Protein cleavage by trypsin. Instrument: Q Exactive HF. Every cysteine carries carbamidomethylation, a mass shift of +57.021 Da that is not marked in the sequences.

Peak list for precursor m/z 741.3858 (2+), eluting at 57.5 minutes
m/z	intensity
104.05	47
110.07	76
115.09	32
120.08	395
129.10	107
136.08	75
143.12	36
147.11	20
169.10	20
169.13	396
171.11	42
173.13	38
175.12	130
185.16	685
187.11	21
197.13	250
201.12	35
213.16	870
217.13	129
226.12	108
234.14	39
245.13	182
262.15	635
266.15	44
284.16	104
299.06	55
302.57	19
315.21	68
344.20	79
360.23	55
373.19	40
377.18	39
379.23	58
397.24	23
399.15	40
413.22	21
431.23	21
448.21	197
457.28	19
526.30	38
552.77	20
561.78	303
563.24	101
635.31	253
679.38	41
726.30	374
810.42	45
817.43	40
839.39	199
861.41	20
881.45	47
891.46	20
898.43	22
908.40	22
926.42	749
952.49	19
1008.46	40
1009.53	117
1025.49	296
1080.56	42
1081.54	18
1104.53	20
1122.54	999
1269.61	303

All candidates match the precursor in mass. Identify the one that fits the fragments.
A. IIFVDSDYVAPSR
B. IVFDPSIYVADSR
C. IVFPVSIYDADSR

C; IVFPVSIYDADSR. Ion matches (b and y): 2 for A, 10 for B and 16 for C.

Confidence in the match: near certain, 99%
Fragment ions: 1122.54 y10; 213.16 b2; 926.42 y8; 185.16 a2; 262.15 y2; 169.13 int(PV-CO); 120.08 F immonium; 726.30 y6; 561.78 y10^2+; 1269.61 y11; 1025.49 y9; 635.31 y11^2+; 197.13 int(PV); 839.39 y7; 448.21 y4; 245.13 int(FP); 175.12 y1; 217.13 int(FP-CO); 284.16 int(PVS); 563.24 y5; 344.20 int(VFP); 136.08 Y immonium; 360.23 b3; 266.15 int(PVS-H2O); 1008.46 y9-NH3; 377.18 y3; 173.13 int(SI-CO); 201.12 int(SI); 397.24 int(PVSI); 187.11 int(VS); 431.23 int(FPVS); 169.10 int(VS-H2O); 552.77 y10-H2O^2+; 1104.53 y10-H2O; 457.28 b4
Probable co-eluting peptide: KVSGPVVVADGMAGAAMYELVR, charge 3, m/z 740.72; its peaks: 315.21 b3; 679.38 y5; 810.42 y6; 881.45 y7; 952.49 y8; 1080.56 y10